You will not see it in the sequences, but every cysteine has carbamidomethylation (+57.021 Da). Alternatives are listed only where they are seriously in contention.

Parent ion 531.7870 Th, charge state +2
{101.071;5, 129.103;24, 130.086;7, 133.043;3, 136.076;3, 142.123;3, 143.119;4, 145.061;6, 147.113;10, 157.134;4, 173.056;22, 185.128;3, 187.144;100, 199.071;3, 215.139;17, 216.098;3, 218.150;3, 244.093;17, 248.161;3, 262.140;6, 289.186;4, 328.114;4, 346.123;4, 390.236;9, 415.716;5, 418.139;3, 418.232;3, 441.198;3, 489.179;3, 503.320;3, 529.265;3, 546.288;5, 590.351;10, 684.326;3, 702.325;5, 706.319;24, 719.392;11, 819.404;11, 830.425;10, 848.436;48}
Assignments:
mz,ion
129.103,y(1)-H2O
130.086,y(1)-NH3
147.113,y(1)
187.144,a(2)
215.139,b(2)
262.140,y(2)
328.114,internal EES-H2O
346.123,internal EES
390.236,y(3)
415.716,y(7)-H2O++
503.320,y(4)
590.351,y(5)
719.392,y(6)
830.425,y(7)-H2O
848.436,y(7)
Likeliest peptide: TIEESIKDK
Conf.: 99%
Molecular formula: C45H79N11O18
Theoretical neutral mass: 1061.5605 Da
Matched intensity: 64%
Backbone bonds with an ion: 7 of 8
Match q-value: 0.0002
Protein: Mannitol-1-phosphate 5-dehydrogenase (mtlD, Q185K5)
Species: Clostridioides difficile
Observed mass: 1061.559 Da
Probably mixed in: DGALCQEAAK, 2+, precursor 531.75. Ions: b(2) 173.056, y(2) 218.150, b(3) 244.093, y(3) 289.186, y(4) 418.232, y(5) 546.288, y(6) 706.319, y(7) 819.404

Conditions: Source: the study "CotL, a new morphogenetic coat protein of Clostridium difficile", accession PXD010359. Organism: Clostridioides difficile 630. Sample conditions: strain: 630; material: spores; extract: total spore proteins, urea 8 M. Proteins were digested with trypsin. Fragmentation by HCD; spectra measured on Q Exactive HF.